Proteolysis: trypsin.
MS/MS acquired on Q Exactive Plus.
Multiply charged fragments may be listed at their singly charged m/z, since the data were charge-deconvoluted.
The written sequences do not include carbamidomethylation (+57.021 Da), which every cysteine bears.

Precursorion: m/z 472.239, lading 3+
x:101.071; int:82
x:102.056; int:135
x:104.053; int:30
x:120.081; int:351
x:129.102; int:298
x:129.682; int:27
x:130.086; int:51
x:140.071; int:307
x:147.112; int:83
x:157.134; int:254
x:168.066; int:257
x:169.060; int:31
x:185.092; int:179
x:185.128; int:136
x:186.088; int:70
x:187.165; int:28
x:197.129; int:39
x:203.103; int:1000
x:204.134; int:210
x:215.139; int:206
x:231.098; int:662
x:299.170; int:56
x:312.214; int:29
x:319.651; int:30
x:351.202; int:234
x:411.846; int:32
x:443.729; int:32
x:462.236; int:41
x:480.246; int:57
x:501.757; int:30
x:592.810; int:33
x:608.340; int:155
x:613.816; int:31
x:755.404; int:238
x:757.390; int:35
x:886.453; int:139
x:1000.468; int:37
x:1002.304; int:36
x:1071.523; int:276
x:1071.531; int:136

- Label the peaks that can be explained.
  y1 = 147.112, y2 = 204.134, y3 = 351.202, y4 = 480.246, y5 = 608.340, y6 = 755.404, y7 = 886.453, y7++ = 443.729, y9 = 1071.531, y10++ = 592.810, b2 = 231.098, y1-H2O = 129.102, y1-NH3 = 130.086, y4-H2O = 462.236, a2 = 203.103, internal IA-CO = 157.134, internal IA = 185.128, internal AN = 186.088, internal IAN = 299.170, E immonium = 102.056, M immonium = 104.053, F immonium = 120.081

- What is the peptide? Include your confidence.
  {"TEIANMFKEFGK": "very strong"}